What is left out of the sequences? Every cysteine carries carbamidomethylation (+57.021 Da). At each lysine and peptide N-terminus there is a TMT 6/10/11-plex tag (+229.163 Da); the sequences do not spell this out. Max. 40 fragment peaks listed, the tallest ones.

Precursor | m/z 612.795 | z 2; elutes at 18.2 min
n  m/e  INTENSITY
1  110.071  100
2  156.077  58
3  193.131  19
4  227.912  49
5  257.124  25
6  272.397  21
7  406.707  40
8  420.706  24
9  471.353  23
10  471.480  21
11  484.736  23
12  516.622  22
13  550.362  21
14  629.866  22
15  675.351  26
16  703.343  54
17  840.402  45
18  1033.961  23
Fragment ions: imm. H at 110.071 | y1 at 156.077 | y2 at 257.124 | b5 2+ at 420.706 | b6 2+ at 484.736 | a4 at 675.351 | b4 at 703.343 | b5 at 840.402
Best candidate: ESQEHQTH [0.98]
Modifications: only the fixed ones | Cleavages seen: 4 of 7 | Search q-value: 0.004 | Species: Homo sapiens | Measured neutral mass: 1223.575 Da | Specificity: one end was not made by the enzyme | Order taken from the database: E1-E4

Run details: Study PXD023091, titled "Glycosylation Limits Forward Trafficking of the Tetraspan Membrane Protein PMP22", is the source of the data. Species of origin: Homo sapiens. The study asks how N-glycosylation and ER quality control factors limit plasma membrane trafficking of PMP22 and its Charcot-Marie-Tooth disease variants. Myc-tagged wild type, glycosylation-deficient N41Q and unstable L16P PMP22 were expressed in HEK293 cells and co-immunoprecipitated with anti-myc beads; interacting proteins were quantified by TMT 6-plex against mock (untagged) controls. Experimental condition: strain: HEK293; material: cell lysate; treatment: anti-myc co-immunoprecipitation (PMP22 bait); extract: anti-myc immunoprecipitate; method: TMT 6-plex, MudPIT LC-MS/MS. Protease for the digest: trypsin. Fragmentation was done with HCD.